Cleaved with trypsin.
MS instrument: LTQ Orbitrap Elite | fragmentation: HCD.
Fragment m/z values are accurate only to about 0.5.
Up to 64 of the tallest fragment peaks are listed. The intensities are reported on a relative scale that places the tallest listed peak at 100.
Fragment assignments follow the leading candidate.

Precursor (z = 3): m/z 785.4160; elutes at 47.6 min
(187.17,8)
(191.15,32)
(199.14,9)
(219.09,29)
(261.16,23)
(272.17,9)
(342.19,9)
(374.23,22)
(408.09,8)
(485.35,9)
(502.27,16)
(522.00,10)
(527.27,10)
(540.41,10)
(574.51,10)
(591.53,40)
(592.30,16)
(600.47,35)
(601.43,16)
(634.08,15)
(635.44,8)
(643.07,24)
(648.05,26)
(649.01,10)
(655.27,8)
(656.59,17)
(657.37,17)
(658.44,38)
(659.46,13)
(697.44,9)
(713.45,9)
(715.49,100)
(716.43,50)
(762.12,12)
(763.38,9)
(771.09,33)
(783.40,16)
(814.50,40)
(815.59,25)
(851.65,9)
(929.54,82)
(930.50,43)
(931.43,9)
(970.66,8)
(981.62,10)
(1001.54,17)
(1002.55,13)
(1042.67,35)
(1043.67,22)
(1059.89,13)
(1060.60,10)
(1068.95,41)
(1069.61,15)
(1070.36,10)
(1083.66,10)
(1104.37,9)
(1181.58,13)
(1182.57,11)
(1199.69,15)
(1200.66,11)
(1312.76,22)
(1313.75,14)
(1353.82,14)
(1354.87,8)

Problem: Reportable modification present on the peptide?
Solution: The answer is no.

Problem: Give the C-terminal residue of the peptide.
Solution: K, lysine.

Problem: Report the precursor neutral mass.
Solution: Evaluating 3 × (m/z − 1.00728) gives 2353.226 Da.

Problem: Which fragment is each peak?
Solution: 261.16 [y3 +GGK], 374.23 [y4 +I], 502.27 [y5 +Q], 601.43 [y6 +V], 658.44 [y7 +G], 715.49 [y8 +G], 814.50 [y9 +V], 408.09 [y9++], 929.54 [y10 +D], 1042.67 [y11 +I], 522.00 [y11++], 1353.82 [y14 +PTI], 981.62 [y19++], 1068.95 [y21++ +SS], 1104.37 [y22++ +A], 219.09 [b2 +FA], 635.44 [b6], 763.38 [b7 +Q], 1001.54 [b9 +HT], 1199.69 [b11 +PT], 600.47 [b11++], 1312.76 [b12 +I], 713.45 [b13++ +I], 771.09 [b14++ +D], 187.17 [y2-NH3], 485.35 [y5-NH3], 697.44 [y8-H2O], 851.65 [y17-H2O++], 1181.58 [b11-H2O], 591.53 [b11-H2O++], 648.05 [b12-H2O++], 762.12 [b14-H2O++], 191.15 [a2], 659.46 [y7 13C], 716.43 [y8 13C], 815.59 [y9 13C], 930.50 [y10 13C], 1002.55 [b9 13C], 1043.67 [y11 13C], 1182.57 [b11-H2O 13C], 1200.66 [b11 13C], 1313.75 [b12 13C], 1354.87 [y14 13C]

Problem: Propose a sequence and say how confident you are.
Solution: FASSELQHTPTIIDVGGVQIGGK - near certain

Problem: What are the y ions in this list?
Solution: y3, y4, y5, y6, y7, y8, y9, y10, y11, y14, y19, y21 and y22.